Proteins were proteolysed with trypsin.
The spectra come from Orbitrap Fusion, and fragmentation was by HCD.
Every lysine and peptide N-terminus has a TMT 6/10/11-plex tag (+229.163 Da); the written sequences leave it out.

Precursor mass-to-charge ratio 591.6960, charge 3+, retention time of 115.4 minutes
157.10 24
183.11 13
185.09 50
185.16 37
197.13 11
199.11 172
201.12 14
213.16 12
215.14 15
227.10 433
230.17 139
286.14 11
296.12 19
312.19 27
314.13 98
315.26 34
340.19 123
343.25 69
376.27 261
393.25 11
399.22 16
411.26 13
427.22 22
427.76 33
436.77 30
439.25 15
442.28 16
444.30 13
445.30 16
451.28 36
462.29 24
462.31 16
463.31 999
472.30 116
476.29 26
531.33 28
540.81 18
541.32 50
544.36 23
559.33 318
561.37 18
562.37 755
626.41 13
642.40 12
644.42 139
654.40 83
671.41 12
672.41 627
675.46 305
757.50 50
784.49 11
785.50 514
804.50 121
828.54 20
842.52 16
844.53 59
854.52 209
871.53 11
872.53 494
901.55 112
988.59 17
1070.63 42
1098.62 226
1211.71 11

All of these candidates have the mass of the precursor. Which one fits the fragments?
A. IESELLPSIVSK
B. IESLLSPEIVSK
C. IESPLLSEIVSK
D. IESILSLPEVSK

B, IESLLSPEIVSK. Ion types: b and y; matched: 9 for A, 16 for B, 10 for C and 13 for D.

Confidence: 0.99
What each peak is: 376.27 [y1]; 463.31 [y2]; 562.37 [y3]; 675.46 [y4]; 804.50 [y5]; 901.55 [y6]; 451.28 [y6²⁺]; 988.59 [y7]; 343.25 [b1]; 472.30 [b2]; 559.33 [b3]; 672.41 [b4]; 785.50 [b5]; 872.53 [b6]; 1098.62 [b8]; 1211.71 [b9]; 445.30 [y2-H2O]; 544.36 [y3-H2O]; 442.28 [y6-H2O²⁺]; 541.32 [b3-H2O]; 654.40 [b4-H2O]; 854.52 [b6-H2O]; 315.26 [a1]; 444.30 [a2]; 531.33 [a3]; 644.42 [a4]; 757.50 [a5]; 844.53 [a6]; 1070.63 [a8]; 157.10 [int. SP-CO]; 183.11 [int. SL-H2O]; 185.09 [int. SP]; 185.16 [int. IV-CO]; 199.11 [int. PE-CO]; 201.12 [int. SL]; 213.16 [int. IV]; 227.10 [int. PE]; 296.12 [int. SPE-H2O]; 314.13 [int. SPE]; 340.19 [int. PEI]; 411.26 [int. LLSP]; 427.22 [int. LSPE]; 439.25 [int. PEIV]; 230.17 [tag ion]